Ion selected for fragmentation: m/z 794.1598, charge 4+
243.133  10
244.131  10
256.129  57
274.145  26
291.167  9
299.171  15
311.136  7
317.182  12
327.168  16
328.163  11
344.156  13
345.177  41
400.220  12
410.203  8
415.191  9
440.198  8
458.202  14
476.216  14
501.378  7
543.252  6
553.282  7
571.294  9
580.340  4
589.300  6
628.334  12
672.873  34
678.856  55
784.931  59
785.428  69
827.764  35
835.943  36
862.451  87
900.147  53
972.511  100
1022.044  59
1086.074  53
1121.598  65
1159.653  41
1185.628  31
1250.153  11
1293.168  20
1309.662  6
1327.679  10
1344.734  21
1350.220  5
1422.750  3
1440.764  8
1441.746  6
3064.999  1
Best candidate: TTAAMLSQQAQVSSVKWPSSVMAPGRGLER
Assignment confidence: probable, 90%
Mods: none
Monoisotopic mass: 3172.6121 Da
Cleavages seen: 11 of 29
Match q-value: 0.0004
Species: Mus musculus
Neutral mass: 3172.610 Da
Residues the ladder does not order: T1-A3, S7-Q8, S13-V15, K16-W17, P18-R30
Ion assignments:
| m/z | ion |
|---|---|
| 678.856 | y13(2+) |
| 835.943 | y15(2+) |
| 972.511 | y18(2+) |
| 1022.044 | y19(2+) |
| 1086.074 | y20(2+) |
| 1121.598 | y21(2+) |
| 1185.628 | y22(2+) |
| 1293.168 | y24(2+) |
| 862.451 | y24(3+) |
| 900.147 | y25(3+) |
| 274.145 | b3 |
| 345.177 | b4 |
| 476.216 | b5 |
| 589.300 | b6 |
| 400.220 | y3-NH3 |
| 1441.746 | y27-H2O(2+) |
| 256.129 | b3-H2O |
| 327.168 | b4-H2O |
| 458.202 | b5-H2O |
| 571.294 | b6-H2O |
| 317.182 | a4 |
| 243.133 | int(LE) |
| 244.131 | int(TAA) |
| 299.171 | int(AQV) |
| 328.163 | int(QQA) |
| 344.156 | int(SQQ) |
| 415.191 | int(SQQA) |

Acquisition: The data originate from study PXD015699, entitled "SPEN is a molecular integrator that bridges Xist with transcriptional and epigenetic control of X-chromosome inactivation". Source organism: Mus musculus. The sample: material: nuclear extract; extract: GFP-trap immunoprecipitate. Digestion protease: trypsin. Instrument = Q Exactive HF-X; fragmentation = HCD.